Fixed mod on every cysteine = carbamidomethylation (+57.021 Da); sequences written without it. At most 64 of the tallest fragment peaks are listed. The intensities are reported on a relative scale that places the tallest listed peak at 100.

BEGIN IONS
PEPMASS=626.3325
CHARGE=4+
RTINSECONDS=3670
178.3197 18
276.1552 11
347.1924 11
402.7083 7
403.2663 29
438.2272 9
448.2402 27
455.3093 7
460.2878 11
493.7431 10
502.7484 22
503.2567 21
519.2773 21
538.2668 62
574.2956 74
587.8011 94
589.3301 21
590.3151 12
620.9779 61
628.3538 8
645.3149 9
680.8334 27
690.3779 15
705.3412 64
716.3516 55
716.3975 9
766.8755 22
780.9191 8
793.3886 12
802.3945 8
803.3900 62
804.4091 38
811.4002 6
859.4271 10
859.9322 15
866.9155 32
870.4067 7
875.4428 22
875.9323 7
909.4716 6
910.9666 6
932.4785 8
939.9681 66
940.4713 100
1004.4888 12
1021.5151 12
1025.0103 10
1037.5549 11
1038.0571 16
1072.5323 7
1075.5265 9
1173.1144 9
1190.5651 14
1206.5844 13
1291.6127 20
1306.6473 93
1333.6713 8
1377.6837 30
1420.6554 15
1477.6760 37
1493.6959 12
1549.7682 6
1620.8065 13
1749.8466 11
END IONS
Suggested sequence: RALPLPVSVPSHCELM[Oxidation]RPAAER [high, 90%]
Elemental formula: C107H180N34O31S2 | Theoretical neutral mass: 2501.2995 Da | Precursor mass error: +0.5 ppm | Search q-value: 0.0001 | Precursor neutral mass: 2501.301 Da
Matched peaks: 1072.53: z9 | 870.41: z15++ | 1025.01: z18++ | 455.31: c4 | 716.40: c13++ | 780.92: c14++ | 1037.55: c18++ | 1173.11: c21++ | 1038.06: c18++ 13C

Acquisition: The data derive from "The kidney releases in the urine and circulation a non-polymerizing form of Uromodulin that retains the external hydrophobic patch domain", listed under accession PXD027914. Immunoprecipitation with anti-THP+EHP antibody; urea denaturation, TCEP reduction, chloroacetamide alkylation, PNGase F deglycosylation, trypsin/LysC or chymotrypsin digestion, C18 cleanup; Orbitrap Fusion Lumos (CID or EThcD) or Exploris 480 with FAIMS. Digested with trypsin. Peptides were fragmented with EThcD.